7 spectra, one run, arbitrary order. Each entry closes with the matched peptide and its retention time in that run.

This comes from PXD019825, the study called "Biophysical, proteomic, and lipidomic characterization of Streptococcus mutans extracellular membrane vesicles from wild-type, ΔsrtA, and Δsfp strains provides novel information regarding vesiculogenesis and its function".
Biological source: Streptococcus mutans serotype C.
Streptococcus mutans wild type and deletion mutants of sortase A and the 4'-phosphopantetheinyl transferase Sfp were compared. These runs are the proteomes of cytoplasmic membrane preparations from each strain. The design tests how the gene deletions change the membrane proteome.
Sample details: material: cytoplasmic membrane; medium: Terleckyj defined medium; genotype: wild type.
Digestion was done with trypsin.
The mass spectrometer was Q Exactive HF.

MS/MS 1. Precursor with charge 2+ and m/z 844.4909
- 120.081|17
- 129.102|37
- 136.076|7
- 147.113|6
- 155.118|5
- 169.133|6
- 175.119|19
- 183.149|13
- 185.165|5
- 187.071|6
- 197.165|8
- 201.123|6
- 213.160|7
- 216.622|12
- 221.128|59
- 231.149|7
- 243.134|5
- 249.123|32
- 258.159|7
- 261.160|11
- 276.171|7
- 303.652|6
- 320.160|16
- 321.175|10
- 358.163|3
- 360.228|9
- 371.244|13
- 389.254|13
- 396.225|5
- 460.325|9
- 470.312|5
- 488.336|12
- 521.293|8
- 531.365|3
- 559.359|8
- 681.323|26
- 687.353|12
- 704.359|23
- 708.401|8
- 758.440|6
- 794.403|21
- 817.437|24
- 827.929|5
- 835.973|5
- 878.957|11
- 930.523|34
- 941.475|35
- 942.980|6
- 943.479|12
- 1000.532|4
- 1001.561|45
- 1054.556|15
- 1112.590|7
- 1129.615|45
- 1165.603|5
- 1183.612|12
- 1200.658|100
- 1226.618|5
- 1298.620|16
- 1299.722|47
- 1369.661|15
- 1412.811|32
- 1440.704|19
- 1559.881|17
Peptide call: KFLVAQALLSELAER (confident, 99%)
Marked peaks: 120.081 (F immonium); 175.119 (y1); 185.165 (int(LV-CO)); 201.123 (int(LS)); 213.160 (int(LV)); 243.134 (int(EL)); 258.159 (b2-H2O); 261.160 (int(FL)); 276.171 (b2); 360.228 (int(FLV)); 371.244 (b3-H2O); 389.254 (b3); 470.312 (b4-H2O); 531.365 (a5); 559.359 (b5); 704.359 (y6); 817.437 (y7); 835.973 (prec-NH3 2+); 930.523 (y8); 1001.561 (y9); 1112.590 (y10-NH3); 1129.615 (y10); 1200.658 (y11); 1299.722 (y12); 1412.811 (y13); 1559.881 (y14)
Apparently also in the isolation window: TFAADELFIC[Carbamidomethyl]SLSSK, 2+, precursor 844.91. Ions: 147.113 (y1); 249.123 (b2); 320.160 (b3); 321.175 (y3); 521.293 (y5); 681.323 (y6); 794.403 (y7); 941.475 (y8); 1054.556 (y9); 1298.620 (y11); 1369.661 (y12); 1440.704 (y13)
Elution time: 101.2 minutes

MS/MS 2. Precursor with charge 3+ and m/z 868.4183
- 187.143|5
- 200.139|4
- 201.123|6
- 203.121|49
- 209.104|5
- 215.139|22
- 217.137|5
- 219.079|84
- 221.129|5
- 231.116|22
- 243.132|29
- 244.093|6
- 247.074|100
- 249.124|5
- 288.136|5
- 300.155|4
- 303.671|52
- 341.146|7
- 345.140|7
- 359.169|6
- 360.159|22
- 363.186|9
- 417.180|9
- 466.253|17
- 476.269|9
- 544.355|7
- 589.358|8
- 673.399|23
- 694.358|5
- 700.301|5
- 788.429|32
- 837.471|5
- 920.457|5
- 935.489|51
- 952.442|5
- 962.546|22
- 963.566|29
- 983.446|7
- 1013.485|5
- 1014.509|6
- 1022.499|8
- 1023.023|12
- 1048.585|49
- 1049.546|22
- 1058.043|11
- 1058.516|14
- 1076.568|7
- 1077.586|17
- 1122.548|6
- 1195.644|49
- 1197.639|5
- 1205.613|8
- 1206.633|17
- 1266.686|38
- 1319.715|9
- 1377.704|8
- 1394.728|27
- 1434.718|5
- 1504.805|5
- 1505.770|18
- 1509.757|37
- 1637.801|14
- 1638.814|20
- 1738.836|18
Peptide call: DMIEAGTFTQDQAFLFDEQIRK (confident, 99%)
Marked peaks: 200.139 (y3-NH3 2+); 215.139 (int(IE-CO)); 219.079 (a2); 221.129 (int(TF-CO)); 243.132 (int(IE)); 244.093 (int(QD)); 247.074 (b2); 249.124 (int(TF)); 345.140 (int(TQD)); 360.159 (b3); 544.355 (y4); 673.399 (y5); 700.301 (b7-H2O); 788.429 (y6); 935.489 (y7); 1013.485 (y17-H2O 2+); 1022.499 (y17 2+); 1048.585 (y8); 1058.043 (y18 2+); 1122.548 (y19 2+); 1195.644 (y9); 1266.686 (y10); 1377.704 (y11-NH3); 1394.728 (y11); 1509.757 (y12); 1637.801 (y13); 1638.814 (y13 iso1)
Apparently also in the isolation window: MVADLENPYLLITDK, 2+, precursor 867.95. Ions: 231.116 (b2); 363.186 (y3); 417.180 (b4); 476.269 (y4); 589.358 (y5)
Elution time: 102.9 minutes

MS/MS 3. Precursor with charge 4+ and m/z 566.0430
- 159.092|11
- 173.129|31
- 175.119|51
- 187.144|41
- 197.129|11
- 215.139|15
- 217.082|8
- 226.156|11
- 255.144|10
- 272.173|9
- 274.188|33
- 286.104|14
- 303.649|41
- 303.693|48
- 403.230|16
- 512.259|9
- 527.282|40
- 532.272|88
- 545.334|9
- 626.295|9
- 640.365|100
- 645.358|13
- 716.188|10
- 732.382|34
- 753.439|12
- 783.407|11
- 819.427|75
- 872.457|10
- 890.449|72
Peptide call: KPEATILDSSESIASSLEEVR (confident, 99%)
Marked peaks: 175.119 (y1); 187.144 (int(TI-CO)); 197.129 (int(TI-H2O)); 215.139 (int(TI)); 217.082 (int(SE)); 226.156 (b2); 255.144 (b5-H2O 2+); 274.188 (y2); 403.230 (y3); 527.282 (b5); 532.272 (y4); 640.365 (b6); 645.358 (y5); 732.382 (y6); 819.427 (y7); 872.457 (y8-H2O); 890.449 (y8)
Elution time: 90.3 minutes

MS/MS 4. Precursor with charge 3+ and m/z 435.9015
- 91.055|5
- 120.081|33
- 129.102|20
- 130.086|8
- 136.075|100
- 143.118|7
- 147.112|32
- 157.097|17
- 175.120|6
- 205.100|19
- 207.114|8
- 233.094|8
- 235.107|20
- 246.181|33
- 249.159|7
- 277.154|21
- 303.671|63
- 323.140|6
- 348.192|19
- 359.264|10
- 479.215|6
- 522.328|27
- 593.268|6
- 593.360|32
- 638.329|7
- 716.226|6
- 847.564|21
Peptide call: TMFGYLAYLVK (confident, 99%)
Marked peaks: 120.081 (F immonium); 129.102 (y1-H2O); 130.086 (y1-NH3); 136.075 (Y immonium); 147.112 (y1); 205.100 (a2); 207.114 (int(AY-CO)); 233.094 (b2); 235.107 (int(AY)); 246.181 (y2); 249.159 (int(YL-CO)); 277.154 (int(YL)); 348.192 (int(YLA)); 359.264 (y3); 522.328 (y4); 593.360 (y5)
Elution time: 111.2 minutes

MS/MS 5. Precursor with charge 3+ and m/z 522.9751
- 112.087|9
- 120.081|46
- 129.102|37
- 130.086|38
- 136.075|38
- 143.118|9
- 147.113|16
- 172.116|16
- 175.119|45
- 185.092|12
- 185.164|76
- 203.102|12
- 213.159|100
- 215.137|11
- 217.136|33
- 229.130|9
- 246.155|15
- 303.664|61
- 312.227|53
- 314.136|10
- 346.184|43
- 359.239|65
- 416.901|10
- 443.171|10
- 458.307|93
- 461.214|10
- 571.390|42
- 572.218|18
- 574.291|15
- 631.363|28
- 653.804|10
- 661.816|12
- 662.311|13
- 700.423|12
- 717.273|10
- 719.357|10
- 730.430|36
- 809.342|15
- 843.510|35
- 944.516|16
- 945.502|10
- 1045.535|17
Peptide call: VLVIPTDEELVIAR (confident, 99%)
Marked peaks: 112.087 (R-NH3 immonium); 175.119 (y1); 185.164 (a2); 213.159 (b2); 229.130 (y2-NH3); 246.155 (y2); 312.227 (b3); 314.136 (int(PTD)); 359.239 (y3); 458.307 (y4); 571.390 (y5); 572.218 (int(PTDEE))
Elution time: 91.5 minutes

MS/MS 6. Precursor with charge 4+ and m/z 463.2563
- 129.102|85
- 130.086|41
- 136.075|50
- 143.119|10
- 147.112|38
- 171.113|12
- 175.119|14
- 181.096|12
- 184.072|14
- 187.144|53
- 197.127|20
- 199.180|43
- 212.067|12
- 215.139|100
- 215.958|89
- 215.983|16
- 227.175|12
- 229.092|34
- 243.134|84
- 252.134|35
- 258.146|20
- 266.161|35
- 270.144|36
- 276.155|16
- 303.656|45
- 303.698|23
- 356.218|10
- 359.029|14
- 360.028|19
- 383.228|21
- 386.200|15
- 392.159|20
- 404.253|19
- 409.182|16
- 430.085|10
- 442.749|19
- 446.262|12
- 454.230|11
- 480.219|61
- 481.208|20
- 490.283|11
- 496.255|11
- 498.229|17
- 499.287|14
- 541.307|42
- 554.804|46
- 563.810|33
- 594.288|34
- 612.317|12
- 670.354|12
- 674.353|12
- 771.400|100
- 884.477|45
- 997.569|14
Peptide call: NNPTALIELLTEHKEK (confident, 99%)
Marked peaks: 129.102 (y1-H2O); 130.086 (y1-NH3); 147.112 (y1); 187.144 (int(LT-CO)); 197.127 (int(LT-H2O)); 199.180 (int(LI-CO)); 212.067 (b2-NH3); 215.139 (int(LT)); 227.175 (int(LI)); 229.092 (b2); 243.134 (int(IE)); 252.134 (int(PTA-H2O)); 258.146 (y2-H2O); 266.161 (int(HK)); 270.144 (int(PTA)); 276.155 (y2); 356.218 (int(LIE)); 383.228 (int(PTAL)); 386.200 (y6 2+); 404.253 (y3); 409.182 (b4-H2O); 442.749 (y7 2+); 480.219 (b5-H2O); 481.208 (b5-NH3); 490.283 (y8-H2O 2+); 496.255 (int(TEHK)); 498.229 (b5); 499.287 (y8 2+); 541.307 (y4); 554.804 (y9-H2O 2+); 563.810 (y9 2+); 594.288 (b6-NH3); 670.354 (y5); 771.400 (y6); 884.477 (y7); 997.569 (y8)
Elution time: 73.0 minutes

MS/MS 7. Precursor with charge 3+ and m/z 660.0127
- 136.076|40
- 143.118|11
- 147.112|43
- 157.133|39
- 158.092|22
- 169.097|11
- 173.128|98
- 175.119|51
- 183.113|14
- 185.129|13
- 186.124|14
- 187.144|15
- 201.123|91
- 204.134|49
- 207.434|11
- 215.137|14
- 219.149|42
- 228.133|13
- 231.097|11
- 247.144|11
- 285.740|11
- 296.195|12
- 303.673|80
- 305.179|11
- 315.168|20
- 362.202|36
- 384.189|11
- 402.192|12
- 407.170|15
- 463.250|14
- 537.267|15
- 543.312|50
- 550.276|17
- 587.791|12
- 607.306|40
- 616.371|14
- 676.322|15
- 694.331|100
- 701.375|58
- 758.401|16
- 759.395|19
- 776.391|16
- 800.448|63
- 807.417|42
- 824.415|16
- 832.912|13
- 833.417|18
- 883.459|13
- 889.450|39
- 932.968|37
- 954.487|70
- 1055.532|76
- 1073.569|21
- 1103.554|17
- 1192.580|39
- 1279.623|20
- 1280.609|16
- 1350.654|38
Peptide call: ISLNSLASHTFISGSTGTGK (confident, 99%)
Marked peaks: 147.112 (y1); 157.133 (int(LA-CO)); 173.128 (a2); 183.113 (b2-H2O); 185.129 (int(LA)); 186.124 (y2-H2O); 201.123 (b2); 204.134 (y2); 228.133 (int(LN)); 296.195 (b3-H2O); 305.179 (y3); 362.202 (y4); 463.250 (y5); 550.276 (y6); 587.791 (y12-H2O 2+); 607.306 (y7); 676.322 (y8-H2O); 694.331 (y8); 758.401 (b15 2+); 807.417 (y9); 832.912 (y17 2+); 833.417 (y17 2+ iso1); 889.450 (y18 2+); 932.968 (y19 2+); 954.487 (y10); 1055.532 (y11); 1192.580 (y12); 1279.623 (y13); 1350.654 (y14)
Apparently also in the isolation window: FVC[Carbamidomethyl]LVSAPEGLK, 2+, precursor 660.36. Ions: 247.144 (b2); 407.170 (b3); 543.312 (y5); 701.375 (y7); 800.448 (y8)
Elution time: 69.9 minutes